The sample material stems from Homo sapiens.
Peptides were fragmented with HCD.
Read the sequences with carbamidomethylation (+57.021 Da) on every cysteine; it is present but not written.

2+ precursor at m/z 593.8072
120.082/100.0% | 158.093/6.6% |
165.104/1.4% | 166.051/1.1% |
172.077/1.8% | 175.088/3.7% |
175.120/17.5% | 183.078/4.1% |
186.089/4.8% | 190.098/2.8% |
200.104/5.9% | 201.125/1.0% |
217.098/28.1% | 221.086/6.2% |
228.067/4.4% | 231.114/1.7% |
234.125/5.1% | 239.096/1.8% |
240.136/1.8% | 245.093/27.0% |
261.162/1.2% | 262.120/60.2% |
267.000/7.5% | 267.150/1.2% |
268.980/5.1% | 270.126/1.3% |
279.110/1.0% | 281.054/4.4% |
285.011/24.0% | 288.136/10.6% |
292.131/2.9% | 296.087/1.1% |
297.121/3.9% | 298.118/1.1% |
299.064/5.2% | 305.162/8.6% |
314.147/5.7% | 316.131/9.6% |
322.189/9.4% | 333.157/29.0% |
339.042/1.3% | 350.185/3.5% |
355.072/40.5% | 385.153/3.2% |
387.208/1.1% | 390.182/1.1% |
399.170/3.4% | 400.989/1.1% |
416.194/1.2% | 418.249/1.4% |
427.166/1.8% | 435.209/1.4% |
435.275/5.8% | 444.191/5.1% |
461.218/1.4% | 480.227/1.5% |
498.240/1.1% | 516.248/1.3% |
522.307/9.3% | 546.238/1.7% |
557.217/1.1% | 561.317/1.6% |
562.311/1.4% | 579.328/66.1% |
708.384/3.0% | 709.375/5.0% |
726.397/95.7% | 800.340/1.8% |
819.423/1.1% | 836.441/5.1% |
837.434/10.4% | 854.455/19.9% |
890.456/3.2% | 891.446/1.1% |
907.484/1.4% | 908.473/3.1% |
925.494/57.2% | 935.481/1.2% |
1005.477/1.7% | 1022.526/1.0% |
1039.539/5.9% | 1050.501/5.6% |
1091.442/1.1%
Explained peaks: immonium F at 120.082 | y1-NH3+ at 158.093 | y1+ at 175.120 | int NA at 186.089 | int AQ at 200.104 | int SL at 201.125 | a2+ at 234.125 | b2-NH3+ at 245.093 | int LF at 261.162 | b2+ at 262.120 | int FGS at 292.131 | a3+ at 305.162 | int NAQ at 314.147 | b3-NH3+ at 316.131 | y2+ at 322.189 | b3+ at 333.157 | y3-NH3+ at 418.249 | y3+ at 435.275 | b4-NH3+ at 444.191 | b4+ at 461.218 | y4+ at 522.307 | y5-H2O+ at 561.317 | y5+ at 579.328 | y6-H2O+ at 708.384 | y6-NH3+ at 709.375 | y6+ at 726.397 | y7-H2O+ at 836.441 | y7-NH3+ at 837.434 | y7+ at 854.455 | y8-H2O+ at 907.484 | y8-NH3+ at 908.473 | y8+ at 925.494 | y9+ at 1039.539
Ranking:
1. FNAQFGSLFR, probability 50%
2. FNAQFGSIFR, probability 50%
Leucine and isoleucine cannot be told apart here.